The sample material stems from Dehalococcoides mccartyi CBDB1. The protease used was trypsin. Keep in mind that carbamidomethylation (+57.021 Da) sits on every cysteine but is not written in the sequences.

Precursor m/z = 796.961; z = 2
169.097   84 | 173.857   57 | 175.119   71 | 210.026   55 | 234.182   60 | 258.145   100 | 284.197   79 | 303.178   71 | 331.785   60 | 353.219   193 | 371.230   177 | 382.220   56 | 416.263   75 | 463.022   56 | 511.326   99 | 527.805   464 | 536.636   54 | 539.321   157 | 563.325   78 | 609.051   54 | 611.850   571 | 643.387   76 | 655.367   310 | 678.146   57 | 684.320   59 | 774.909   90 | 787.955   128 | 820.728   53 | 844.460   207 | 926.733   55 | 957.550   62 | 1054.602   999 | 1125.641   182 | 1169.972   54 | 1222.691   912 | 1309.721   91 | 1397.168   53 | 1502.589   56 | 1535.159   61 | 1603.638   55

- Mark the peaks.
  169.097 internal-PA, 175.119 y1+, 258.145 internal-GLS, 284.197 b3+, 303.178 y2+, 353.219 b4-H2O+, 371.230 b4+, 416.263 y3+, 511.326 a6+, 527.805 y9++, 539.321 b6+, 563.325 y10++, 611.850 y11++, 643.387 y5+, 655.367 y12++, 787.955 precursor-H2O++, 844.460 y7+, 957.550 y8+, 1054.602 y9+, 1125.641 y10+, 1222.691 y11+, 1309.721 y12+

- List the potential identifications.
  LGLSPAPISNQVIQR (99%)

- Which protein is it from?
  Adenylosuccinate lyase (purB, A0A916KMD7), residues 201 to 215.